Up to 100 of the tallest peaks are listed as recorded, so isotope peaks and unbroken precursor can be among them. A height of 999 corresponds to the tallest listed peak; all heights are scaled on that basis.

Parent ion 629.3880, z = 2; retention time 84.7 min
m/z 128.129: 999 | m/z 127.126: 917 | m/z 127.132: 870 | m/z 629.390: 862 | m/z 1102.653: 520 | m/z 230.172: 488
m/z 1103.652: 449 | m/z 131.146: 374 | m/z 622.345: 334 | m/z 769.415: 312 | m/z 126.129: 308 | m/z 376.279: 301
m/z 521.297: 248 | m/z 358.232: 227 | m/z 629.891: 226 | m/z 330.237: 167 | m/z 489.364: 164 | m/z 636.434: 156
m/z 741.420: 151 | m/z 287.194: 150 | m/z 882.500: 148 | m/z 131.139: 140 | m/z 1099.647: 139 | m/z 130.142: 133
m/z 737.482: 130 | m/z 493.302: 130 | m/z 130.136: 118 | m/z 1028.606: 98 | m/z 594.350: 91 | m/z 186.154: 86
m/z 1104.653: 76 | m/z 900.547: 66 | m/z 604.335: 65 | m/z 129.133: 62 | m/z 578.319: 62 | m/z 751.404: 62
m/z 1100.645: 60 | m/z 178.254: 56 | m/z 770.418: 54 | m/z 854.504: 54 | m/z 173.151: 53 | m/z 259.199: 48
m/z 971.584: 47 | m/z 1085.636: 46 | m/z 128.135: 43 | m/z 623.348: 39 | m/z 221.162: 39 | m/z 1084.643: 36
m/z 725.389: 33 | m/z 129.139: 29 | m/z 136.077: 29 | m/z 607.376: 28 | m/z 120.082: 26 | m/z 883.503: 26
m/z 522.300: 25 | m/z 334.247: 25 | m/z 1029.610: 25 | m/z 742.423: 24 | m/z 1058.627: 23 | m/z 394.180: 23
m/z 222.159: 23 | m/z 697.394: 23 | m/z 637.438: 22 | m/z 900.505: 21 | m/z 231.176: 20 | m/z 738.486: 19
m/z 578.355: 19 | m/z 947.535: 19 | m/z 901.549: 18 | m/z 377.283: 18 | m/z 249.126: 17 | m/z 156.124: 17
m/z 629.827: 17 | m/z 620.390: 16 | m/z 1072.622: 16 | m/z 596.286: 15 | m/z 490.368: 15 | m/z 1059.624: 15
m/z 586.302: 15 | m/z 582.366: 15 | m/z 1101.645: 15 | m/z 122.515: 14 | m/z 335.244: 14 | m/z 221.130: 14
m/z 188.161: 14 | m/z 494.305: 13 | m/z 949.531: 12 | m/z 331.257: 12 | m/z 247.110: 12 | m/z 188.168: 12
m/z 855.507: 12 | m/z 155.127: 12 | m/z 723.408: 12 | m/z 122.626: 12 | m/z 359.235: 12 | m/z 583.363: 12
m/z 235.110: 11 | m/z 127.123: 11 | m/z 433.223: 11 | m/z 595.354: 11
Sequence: [TMT6plex]-GAYTFIK[TMT6plex] (confidence 99%)
PTMs: a TMT 6/10/11-plex tag on the N-terminus and a TMT 6/10/11-plex tag on K7
Calculated monoisotopic mass: 1256.7535 Da
Precursor error: +6.3 ppm
Share of listed intensity explained: 80%
Backbone bonds with an ion: 6 of 6
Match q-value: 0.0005
Protein match: Nickel-dependent hydrogenase large subunit (Dhaf_3270, B8G2D8)
Protein positions: 329-335
Taxon: Desulfitobacterium hafniense
Neutral mass: 1256.761 Da
Residues the ladder does not order: none
Peak assignments:
128.129	reporter ion
127.126	reporter ion
127.132	reporter ion
629.390	prec++
230.172	intact tag
131.146	reporter ion
622.345	b4
769.415	b5
126.129	reporter ion
376.279	y1
521.297	b3
358.232	b2
629.891	prec++ isotope
330.237	a2
489.364	y2
636.434	y3
741.420	a5
287.194	b1
882.500	b6
131.139	reporter ion
130.142	reporter ion
737.482	y4
493.302	a3
130.136	reporter ion
594.350	a4
900.547	y5
604.335	b4-H2O
129.133	reporter ion
751.404	b5-H2O
770.418	b5 isotope
854.504	a6
259.199	a1
971.584	y6
128.135	reporter ion
623.348	b4 isotope
129.139	reporter ion
136.077	imm(Y)
120.082	imm(F)
883.503	b6 isotope
522.300	b3 isotope
742.423	a5 isotope
637.438	y3 isotope
231.176	intact tag isotope
738.486	y4 isotope
901.549	y5 isotope
377.283	y1 isotope
249.126	TF internal
620.390	prec-H2O++
490.368	y2 isotope
221.130	TF-CO internal
494.305	a3 isotope
855.507	a6 isotope
359.235	b2 isotope
235.110	AY internal
127.123	reporter ion
595.354	a4 isotope

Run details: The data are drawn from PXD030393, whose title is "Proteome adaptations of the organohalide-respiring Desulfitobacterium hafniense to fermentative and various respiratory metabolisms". The analysed material came from Desulfitobacterium hafniense DCB-2. Sample conditions: strain: DCB-2; material: cells; extract: OFF-Gel peptide fraction; fraction: 12. For digestion, trypsin was used. The mass spectrometer used was Orbitrap Fusion Lumos, with HCD as the fragmentation method.